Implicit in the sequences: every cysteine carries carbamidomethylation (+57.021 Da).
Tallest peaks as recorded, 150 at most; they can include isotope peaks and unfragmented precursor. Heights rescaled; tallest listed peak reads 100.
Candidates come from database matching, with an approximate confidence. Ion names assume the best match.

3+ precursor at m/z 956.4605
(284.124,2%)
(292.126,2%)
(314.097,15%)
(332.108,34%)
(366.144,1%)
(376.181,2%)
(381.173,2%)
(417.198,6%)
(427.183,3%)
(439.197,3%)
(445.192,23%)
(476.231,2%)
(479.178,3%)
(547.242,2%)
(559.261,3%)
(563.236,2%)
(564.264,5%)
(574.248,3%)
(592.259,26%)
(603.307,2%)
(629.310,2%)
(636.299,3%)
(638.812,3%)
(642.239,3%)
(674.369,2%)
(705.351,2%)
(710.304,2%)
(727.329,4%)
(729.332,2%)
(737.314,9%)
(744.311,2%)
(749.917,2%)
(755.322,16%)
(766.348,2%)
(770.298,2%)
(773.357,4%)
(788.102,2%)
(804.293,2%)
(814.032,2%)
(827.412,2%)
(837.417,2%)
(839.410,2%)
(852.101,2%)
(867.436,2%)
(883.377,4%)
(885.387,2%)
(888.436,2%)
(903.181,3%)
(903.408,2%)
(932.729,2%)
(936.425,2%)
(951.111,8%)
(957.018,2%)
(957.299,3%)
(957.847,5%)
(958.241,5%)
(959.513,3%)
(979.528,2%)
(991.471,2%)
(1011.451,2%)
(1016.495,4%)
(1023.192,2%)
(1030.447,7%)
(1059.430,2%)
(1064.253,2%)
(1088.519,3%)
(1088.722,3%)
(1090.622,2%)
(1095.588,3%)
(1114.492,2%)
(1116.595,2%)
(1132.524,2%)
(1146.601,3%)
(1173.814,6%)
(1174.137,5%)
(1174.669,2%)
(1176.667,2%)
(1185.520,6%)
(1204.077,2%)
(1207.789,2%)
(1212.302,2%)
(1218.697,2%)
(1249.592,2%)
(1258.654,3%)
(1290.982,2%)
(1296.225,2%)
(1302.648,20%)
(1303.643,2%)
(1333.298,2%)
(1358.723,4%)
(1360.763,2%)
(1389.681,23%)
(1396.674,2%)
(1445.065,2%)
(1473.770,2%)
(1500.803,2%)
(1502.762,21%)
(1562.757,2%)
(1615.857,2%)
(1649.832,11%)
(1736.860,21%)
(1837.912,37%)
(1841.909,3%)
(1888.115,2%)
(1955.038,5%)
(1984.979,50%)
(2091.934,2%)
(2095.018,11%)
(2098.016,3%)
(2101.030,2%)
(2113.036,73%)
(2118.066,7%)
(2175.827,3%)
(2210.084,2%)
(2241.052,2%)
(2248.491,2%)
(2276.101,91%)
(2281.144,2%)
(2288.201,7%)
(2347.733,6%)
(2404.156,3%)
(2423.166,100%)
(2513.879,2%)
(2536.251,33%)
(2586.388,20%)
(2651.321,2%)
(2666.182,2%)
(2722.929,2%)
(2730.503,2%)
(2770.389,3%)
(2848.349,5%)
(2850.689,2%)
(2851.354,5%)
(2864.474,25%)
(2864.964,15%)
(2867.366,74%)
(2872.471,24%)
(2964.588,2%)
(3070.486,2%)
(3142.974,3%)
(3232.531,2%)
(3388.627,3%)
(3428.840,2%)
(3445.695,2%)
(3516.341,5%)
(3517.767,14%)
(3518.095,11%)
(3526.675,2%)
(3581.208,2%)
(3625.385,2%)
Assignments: 314.097 (b3-18), 332.108 (b3), 417.198 (a4), 427.183 (b4-18), 439.197 (internal FYQ), 445.192 (b4), 564.264 (a5), 574.248 (b5-18), 592.259 (b5), 636.299 (y5), 727.329 (a6), 737.314 (b6-18), 755.322 (b6), 773.357 (y6), 883.377 (b7), 936.425 (y7), 1030.447 (b8), 1302.648 (y11), 1303.643 (y11 iso1), 1389.681 (y12), 1502.762 (y13), 1649.832 (y14), 1736.860 (y15), 1837.912 (y16), 1984.979 (y17), 2095.018 (b18), 2113.036 (y18), 2276.101 (y19), 2423.166 (y20), 2536.251 (y21), 2867.366 (p)
Proposed peptides:
1) DSEIFYQFTSFLSPGVIYHCDLTK (confidence 0.99)
Modified residues: only the fixed ones; Precursor error: +2.5 ppm; Explained intensity: 65%; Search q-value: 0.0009; Protein match: Prolyl endopeptidase (Prep, Q9QUR6); Location: 391-414; Observed mass: 2866.360 Da; Residues the ladder does not order: D1-E3, P14-I17, C20-K24

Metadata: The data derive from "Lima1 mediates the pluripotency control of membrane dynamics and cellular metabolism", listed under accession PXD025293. Sample: Mus musculus. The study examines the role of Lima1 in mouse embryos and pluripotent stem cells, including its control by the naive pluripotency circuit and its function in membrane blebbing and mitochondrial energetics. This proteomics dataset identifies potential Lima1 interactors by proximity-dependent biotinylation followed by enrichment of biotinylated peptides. Sample conditions: treatment: proximity-dependent biotinylation of Lima1 interactors; extract: anti-biotin antibody enrichment of biotinylated peptides. The proteins underwent trypsin digestion. Spectra from timsTOF Pro. Where isotope peaks gave a fragment's charge, it was converted to its singly charged m/z.